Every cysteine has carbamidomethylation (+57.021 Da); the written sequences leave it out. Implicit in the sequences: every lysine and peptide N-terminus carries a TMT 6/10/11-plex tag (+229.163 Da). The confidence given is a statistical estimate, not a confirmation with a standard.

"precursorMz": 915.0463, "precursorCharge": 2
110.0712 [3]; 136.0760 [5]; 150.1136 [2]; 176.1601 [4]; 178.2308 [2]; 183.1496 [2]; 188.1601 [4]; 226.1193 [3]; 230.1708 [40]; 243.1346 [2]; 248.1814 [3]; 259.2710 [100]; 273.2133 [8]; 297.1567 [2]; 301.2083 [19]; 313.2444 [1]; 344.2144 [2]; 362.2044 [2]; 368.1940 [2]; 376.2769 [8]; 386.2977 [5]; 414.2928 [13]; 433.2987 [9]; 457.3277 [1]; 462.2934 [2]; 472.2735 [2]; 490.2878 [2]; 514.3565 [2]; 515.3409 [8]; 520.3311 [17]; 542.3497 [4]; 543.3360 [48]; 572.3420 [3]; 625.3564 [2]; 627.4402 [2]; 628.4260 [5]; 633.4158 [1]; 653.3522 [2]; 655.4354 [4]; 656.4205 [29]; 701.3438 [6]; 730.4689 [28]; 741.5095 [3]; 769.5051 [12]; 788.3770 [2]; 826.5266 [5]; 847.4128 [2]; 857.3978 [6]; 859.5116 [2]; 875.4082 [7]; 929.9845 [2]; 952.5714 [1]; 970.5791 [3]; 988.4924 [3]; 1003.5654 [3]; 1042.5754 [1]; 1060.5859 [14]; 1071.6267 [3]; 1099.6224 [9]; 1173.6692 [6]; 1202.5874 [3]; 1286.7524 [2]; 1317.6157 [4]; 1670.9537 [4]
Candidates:
1. ALELIGSGEPISGK [0.99]
Molecular formula: C76[13C]8H143N17[15N]2O25
Monoisotopic mass: 1828.0712 Da
Error: +3.8 ppm
Matched intensity: 60%
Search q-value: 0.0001
From protein: Probable enoyl-CoA hydratase (fadB, P94549)
Location: 155-168
Species: Bacillus subtilis
Order not fixed by the main ion series: S7-G8
Interpreted peaks: 543.3360 = b3, 230.1708 = tag ion, 656.4205 = b4, 730.4689 = y5, 301.2083 = b1, 520.3311 = y3, 1060.5859 = y9, 414.2928 = b2, 769.5051 = b5, 433.2987 = y2, 1099.6224 = b9, 515.3409 = a3, 376.2769 = y1, 273.2133 = a1, 1173.6692 = y10, 826.5266 = b6, 628.4260 = a4, 386.2977 = a2, 1003.5654 = y8, 1071.6267 = a9, 970.5791 = b8, 741.5095 = a5, 1286.7524 = y11, 243.1346 = int(LE), 859.5116 = y6, 1042.5754 = y9-H2O, 952.5714 = b8-H2O, 633.4158 = y4

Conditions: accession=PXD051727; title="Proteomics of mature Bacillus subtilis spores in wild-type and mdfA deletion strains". Source organism: Bacillus subtilis PY79. Sample conditions: strain: PY79; material: mature spores; extract: high pH reversed-phase peptide fraction; fraction: 4. Enzymatic digestion was performed using trypsin. The peptides were measured on Orbitrap Fusion.